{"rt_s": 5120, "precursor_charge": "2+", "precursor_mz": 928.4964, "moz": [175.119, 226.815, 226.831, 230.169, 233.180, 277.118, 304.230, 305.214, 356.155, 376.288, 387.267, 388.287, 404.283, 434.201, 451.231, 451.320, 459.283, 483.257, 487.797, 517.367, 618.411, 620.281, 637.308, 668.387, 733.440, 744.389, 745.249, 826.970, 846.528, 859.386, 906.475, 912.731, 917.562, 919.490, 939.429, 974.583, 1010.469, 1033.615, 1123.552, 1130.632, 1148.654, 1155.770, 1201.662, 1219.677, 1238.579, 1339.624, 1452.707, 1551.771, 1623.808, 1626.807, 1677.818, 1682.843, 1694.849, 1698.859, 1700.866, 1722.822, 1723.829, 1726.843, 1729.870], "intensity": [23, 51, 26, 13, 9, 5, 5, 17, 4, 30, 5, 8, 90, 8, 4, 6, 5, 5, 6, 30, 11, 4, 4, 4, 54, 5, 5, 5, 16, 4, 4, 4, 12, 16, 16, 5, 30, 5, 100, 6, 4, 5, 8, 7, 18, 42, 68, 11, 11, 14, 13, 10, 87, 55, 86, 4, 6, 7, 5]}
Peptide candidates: {"(+304.21)-VITDIAGSSAWFER": 0.99}
Modified residues: a TMTpro tag on the N-terminus
Elemental formula: C78[13C]7H131N19[15N]2O25
Theoretical neutral mass: 1854.9801 Da
Precursor mass error: -1.0 ppm
Bond coverage: 11 of 13
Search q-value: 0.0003
Precursor neutral mass: 1854.978 Da
Peak identities: 175.12 [y1], 451.23 [y3], 637.31 [y4], 939.43 [y8], 1010.47 [y9], 1123.55 [y10], 1238.58 [y11], 1339.62 [y12], 1452.71 [y13], 404.28 [b1], 517.37 [b2], 618.41 [b3], 733.44 [b4], 846.53 [b5], 917.56 [b6], 974.58 [b7], 1148.65 [b9], 1219.68 [b10], 434.20 [y3-NH3], 620.28 [y4-NH3], 1130.63 [b9-H2O], 1201.66 [b10-H2O], 376.29 [a1], 919.49 [parent-H2O^2], 277.12 [internal FE], 305.21 [cleaved tag]

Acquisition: The digesting enzyme was trypsin. Instrument used: Orbitrap Fusion Lumos.